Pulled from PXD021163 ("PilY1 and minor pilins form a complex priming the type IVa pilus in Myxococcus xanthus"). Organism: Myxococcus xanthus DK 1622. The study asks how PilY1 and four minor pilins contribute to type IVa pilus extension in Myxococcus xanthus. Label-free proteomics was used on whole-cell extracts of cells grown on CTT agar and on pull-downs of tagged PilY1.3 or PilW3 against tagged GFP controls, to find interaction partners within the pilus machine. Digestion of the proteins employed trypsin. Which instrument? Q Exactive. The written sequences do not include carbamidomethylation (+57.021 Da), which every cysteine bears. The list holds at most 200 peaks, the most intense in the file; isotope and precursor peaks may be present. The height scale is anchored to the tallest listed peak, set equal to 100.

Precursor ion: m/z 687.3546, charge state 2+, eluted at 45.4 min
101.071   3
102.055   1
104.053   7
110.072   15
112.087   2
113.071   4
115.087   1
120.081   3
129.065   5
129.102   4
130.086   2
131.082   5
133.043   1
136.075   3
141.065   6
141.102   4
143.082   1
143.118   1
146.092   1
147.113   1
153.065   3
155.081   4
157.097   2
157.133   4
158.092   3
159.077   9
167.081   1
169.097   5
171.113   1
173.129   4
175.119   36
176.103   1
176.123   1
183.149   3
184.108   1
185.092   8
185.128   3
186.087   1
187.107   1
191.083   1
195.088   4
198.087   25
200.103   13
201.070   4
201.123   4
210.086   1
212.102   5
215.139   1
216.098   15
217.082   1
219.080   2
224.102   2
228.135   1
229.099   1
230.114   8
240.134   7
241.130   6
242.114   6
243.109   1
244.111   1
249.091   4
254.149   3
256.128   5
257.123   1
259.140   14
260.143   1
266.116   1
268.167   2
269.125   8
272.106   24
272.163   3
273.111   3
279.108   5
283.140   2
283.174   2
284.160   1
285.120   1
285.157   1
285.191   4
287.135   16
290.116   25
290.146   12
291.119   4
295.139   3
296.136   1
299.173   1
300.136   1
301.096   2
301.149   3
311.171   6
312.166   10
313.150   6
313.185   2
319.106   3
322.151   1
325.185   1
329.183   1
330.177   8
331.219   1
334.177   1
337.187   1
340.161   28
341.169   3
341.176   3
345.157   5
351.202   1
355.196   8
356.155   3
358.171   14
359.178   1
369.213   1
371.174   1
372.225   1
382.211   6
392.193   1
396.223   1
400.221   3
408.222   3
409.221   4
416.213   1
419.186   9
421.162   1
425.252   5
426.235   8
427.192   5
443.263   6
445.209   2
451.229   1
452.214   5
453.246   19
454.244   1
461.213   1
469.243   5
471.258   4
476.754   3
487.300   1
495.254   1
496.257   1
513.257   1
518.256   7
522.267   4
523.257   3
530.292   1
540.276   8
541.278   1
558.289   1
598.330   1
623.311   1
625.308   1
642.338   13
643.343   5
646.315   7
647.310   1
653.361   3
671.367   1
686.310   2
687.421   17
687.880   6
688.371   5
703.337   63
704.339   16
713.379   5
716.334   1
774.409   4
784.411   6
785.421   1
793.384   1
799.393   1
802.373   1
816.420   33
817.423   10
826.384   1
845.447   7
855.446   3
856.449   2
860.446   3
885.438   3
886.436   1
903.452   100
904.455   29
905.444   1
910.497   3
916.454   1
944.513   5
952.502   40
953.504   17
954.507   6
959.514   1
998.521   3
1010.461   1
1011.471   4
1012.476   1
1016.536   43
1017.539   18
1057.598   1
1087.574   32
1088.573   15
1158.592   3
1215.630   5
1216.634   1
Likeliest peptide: GTGAALSLGQVEDR (prob. 99%)
PTMs: none | Molecular formula: C56H96N18O22 | Calculated mass: 1372.6947 Da | Share of listed intensity explained: 58% | Bonds covered: 12 of 13 | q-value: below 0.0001 | Source protein: Polyketide synthase type I (MXAN_4298, Q1D4F0) | Residues: 1105-1118 | Taxon: Myxococcus xanthus | Precursor neutral mass: 1372.695 Da
Ion assignments: 903.452: y8, 703.337: y6, 1016.536: y9, 175.119: y1, 816.420: y7, 1087.574: y10, 904.455: y8 iso1, 340.161: b5-H2O, 198.087: b3-H2O, 453.246: b6-H2O, 1017.539: y9 iso1, 704.339: y6 iso1, 287.135: b4, 216.098: b3, 1088.573: y10 iso1, 358.171: b5, 259.140: a4, 200.103: int. GAA, 290.146: y2, 817.423: y7 iso1, 159.077: b2, 419.186: y3, 540.276: b7-H2O, 330.177: a5, 269.125: b4-H2O, 230.114: int. TGA, 518.256: y4, 646.315: y5, 443.263: a6, 141.065: b2-H2O, 1215.630: y12, 131.082: a2, 212.102: int. TGA-H2O, 129.065: int. GA, 201.123: int. LS, 157.133: int. AL-CO, 471.258: b6, 173.129: int. LS-CO, 653.361: b8-H2O, 185.128: int. AL, 301.149: int. TGAA, 101.071: immonium Q, 998.521: y9-H2O, 158.092: y1-NH3, 885.438: y8-H2O, 112.087: immonium R-NH3, 313.185: int. GAAL, 886.436: y8-H2O iso1, 186.087: int. GQ, 1216.634: y12 iso1, 558.289: b7, 530.292: a7, 285.157: int. GQV, 102.055: immonium E, 171.113: int. LG, 228.135: int. QV, 260.143: a4 iso1, 143.118: int. LG-CO, 671.367: b8, 299.173: int. LGQ, 799.393: y7-NH3, 176.123: y1 iso1, 143.082: int. AA, 359.178: b5 iso1, 541.278: b7-H2O iso1, 115.087: int. AA-CO